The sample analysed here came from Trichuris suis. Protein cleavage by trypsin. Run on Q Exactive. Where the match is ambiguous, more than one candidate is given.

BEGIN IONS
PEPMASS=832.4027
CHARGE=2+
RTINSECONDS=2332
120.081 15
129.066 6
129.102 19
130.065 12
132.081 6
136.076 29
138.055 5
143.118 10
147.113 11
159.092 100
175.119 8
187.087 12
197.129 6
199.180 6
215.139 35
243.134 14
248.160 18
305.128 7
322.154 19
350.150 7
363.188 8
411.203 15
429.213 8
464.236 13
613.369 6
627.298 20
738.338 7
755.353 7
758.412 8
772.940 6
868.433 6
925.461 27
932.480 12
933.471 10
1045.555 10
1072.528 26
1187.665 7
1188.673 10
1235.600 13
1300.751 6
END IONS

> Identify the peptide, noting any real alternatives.
EIWYFGLQYTDTK (99%)

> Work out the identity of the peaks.
m/z 120.081: imm F
m/z 129.102: y1-H2O
m/z 136.076: imm Y
m/z 147.113: y1
m/z 159.092: imm W
m/z 215.139: a2
m/z 243.134: b2
m/z 248.160: y2
m/z 322.154: int(WY-CO)
m/z 350.150: int(WY)
m/z 363.188: y3
m/z 411.203: b3-H2O
m/z 429.213: b3
m/z 464.236: y4
m/z 627.298: y5
m/z 738.338: y6-NH3
m/z 755.353: y6
m/z 868.433: y7
m/z 925.461: y8
m/z 1072.528: y9
m/z 1235.600: y10